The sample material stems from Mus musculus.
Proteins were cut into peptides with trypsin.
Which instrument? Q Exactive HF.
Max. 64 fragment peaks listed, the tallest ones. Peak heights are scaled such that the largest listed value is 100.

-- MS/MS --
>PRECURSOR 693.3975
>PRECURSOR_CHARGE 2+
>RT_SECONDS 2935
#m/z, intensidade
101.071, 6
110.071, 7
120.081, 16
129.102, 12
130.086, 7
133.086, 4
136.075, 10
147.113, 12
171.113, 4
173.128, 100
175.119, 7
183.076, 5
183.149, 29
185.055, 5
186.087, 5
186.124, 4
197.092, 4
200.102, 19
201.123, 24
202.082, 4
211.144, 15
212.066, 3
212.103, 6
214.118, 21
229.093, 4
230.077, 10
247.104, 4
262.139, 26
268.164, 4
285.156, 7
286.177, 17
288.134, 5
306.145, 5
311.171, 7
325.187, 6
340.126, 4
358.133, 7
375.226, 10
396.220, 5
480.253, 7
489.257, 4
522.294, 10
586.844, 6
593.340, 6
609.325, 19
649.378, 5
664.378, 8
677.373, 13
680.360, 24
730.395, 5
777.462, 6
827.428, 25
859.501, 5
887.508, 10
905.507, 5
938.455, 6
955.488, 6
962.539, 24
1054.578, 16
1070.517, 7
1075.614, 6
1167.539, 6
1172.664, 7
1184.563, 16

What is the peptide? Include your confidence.
VNPLGGAIALGHPLG
Match probability: 99%

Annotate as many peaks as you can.
110.071 → imm H
171.113 → y2-H2O
186.087 → int GGA
186.124 → a2
197.092 → b2-NH3
214.118 → b2
268.164 → y3-H2O
286.177 → y3
311.171 → b3
325.187 → int NPL
480.253 → y5
586.844 → y13++
593.340 → y6
609.325 → b7
664.378 → y7
777.462 → y8
905.507 → y10
962.539 → y11
1075.614 → y12
1172.664 → y13